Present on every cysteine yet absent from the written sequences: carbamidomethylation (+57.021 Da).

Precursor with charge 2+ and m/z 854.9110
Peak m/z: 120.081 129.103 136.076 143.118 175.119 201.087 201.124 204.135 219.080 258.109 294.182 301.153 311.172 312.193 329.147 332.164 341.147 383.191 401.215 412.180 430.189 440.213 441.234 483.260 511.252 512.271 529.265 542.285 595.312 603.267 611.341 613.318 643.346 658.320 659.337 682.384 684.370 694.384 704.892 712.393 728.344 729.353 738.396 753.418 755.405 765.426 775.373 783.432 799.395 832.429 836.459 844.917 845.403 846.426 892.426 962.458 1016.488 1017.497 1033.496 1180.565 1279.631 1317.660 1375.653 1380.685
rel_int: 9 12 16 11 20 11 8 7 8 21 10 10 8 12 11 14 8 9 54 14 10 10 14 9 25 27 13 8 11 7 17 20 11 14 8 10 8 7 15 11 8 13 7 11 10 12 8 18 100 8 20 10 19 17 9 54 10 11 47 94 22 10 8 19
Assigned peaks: 175.119: y1 +R | 401.215: y3 +PE | 799.395: y7 | 962.458: y8 +Y | 1033.496: y9 +A | 1180.565: y10 +F | 1279.631: y11 +V | 1380.685: y12 +T | 201.087: b2 +AE | 258.109: b3 +G | 329.147: b4 +A | 430.189: b5 +T | 529.265: b6 +V | 412.180: b5-18 | 511.252: b6-18 | 658.320: b7-18 | 729.353: b8-18 | 892.426: b9-18 | 301.153: a4 | 201.124: TV internal | 120.081: imm F | 136.076: imm Y
Sequences that fit: {"AEGATVFAYPVSDPER": 0.99}
Mods: none; Elemental formula: C76H113N19O26; Matched intensity: 55%; Cleavages seen: 10 of 15; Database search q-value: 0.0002; Observed mass: 1707.807 Da; Residues the ladder does not order: A1-E2, P10-D13, P14-E15

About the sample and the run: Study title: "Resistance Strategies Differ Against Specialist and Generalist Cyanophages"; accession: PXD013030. Protein cleavage by trypsin. Fragmentation was carried out by HCD, with Q Exactive as the instrument.